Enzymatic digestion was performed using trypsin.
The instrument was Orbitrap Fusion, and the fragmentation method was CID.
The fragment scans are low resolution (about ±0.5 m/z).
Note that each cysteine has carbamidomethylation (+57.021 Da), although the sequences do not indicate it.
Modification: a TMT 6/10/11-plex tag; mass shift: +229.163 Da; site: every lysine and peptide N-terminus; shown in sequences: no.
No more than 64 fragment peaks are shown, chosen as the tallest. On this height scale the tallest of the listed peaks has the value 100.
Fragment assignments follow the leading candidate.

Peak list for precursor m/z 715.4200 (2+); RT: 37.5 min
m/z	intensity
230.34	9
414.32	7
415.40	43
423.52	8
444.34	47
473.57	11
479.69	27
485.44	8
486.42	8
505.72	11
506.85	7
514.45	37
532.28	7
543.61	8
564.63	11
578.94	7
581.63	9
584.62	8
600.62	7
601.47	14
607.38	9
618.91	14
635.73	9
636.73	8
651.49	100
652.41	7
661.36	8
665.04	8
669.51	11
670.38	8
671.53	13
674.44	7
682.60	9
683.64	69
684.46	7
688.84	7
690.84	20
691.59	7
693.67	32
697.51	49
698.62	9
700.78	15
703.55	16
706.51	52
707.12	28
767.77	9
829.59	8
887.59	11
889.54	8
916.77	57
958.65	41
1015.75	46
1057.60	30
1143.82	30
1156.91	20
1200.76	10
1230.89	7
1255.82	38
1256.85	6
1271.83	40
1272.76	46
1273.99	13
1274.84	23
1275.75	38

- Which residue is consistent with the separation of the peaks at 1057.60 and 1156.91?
  Between the peaks lies a gap of 99.31, matching valine (V), for which the residue mass is 99.07.

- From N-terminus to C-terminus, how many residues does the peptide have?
  Number of residues: 12.

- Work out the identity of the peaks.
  {"415.40": "b2", "486.42": "a3", "514.45": "b3", "543.61": "y5", "601.47": "b4", "674.44": "a5", "706.51": "precursor-H2O²⁺", "829.59": "y8", "887.59": "b7", "916.77": "y9", "958.65": "b8", "1015.75": "y10", "1057.60": "b9", "1143.82": "y11", "1156.91": "b10", "1255.82": "b11", "1256.85": "b11 13C"}

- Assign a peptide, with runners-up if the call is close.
  GQVSTNAAVVVR (0.99)

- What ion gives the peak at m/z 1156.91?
  It is b10 at m/z 1156.91: the first 10 residues (GQVSTNAAVV), charge 1+.

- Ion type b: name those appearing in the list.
  b2, b3, b4, b7, b8, b9, b10 and b11.